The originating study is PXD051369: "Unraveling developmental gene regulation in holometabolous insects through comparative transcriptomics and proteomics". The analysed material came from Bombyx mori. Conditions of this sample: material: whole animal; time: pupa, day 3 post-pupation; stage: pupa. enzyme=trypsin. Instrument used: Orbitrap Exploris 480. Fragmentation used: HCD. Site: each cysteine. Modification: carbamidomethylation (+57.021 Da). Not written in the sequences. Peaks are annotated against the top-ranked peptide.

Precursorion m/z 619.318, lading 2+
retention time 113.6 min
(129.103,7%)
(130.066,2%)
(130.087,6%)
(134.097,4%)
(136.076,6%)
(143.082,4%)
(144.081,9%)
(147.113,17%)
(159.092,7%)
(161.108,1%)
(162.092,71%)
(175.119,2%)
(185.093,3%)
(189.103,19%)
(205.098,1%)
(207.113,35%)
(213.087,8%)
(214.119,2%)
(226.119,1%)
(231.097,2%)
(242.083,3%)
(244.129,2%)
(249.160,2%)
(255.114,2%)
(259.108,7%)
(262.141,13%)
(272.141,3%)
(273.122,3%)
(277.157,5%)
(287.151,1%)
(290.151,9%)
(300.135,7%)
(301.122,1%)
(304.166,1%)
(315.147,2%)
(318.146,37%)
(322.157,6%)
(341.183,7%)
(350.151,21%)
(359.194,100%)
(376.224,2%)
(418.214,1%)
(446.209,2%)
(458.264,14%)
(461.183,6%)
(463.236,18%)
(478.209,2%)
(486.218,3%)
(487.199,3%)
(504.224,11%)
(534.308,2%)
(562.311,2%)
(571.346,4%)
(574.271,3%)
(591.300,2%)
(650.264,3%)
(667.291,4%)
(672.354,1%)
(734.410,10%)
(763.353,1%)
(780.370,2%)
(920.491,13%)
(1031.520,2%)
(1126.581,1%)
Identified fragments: 147.113 is y1 +K | 262.141 is y2 +D | 359.194 is y3 +P | 458.264 is y4 +V | 571.346 is y5 +L | 734.410 is y6 +Y | 920.491 is y7 +W | 318.146 is b2 +(ac)-FQ | 504.224 is b3 +W | 667.291 is b4 +Y | 780.370 is b5 +L | 129.103 is y1-H2O | 130.087 is y1-NH3 | 244.129 is y2-H2O | 341.183 is y3-H2O | 1031.520 is y8-NH3 | 300.135 is b2-H2O | 301.122 is b2-NH3 | 486.218 is b3-H2O | 487.199 is b3-NH3 | 650.264 is b4-NH3 | 763.353 is b5-NH3 | 162.092 is a1 | 290.151 is a2 | 185.093 is int PD-CO | 213.087 is int PD | 249.160 is int YL-CO | 277.157 is int YL | 287.151 is int QW-CO | 315.147 is int QW | 322.157 is int WY-CO | 350.151 is int WY | 376.224 is int YLV | 463.236 is int WYL | 478.209 is int QWY | 136.076 is imm. Y | 159.092 is imm. W
Rank 1: (ac)-FQWYLVPDK
Estimated probability: 70%
Precursor neutral mass: 1236.621 Da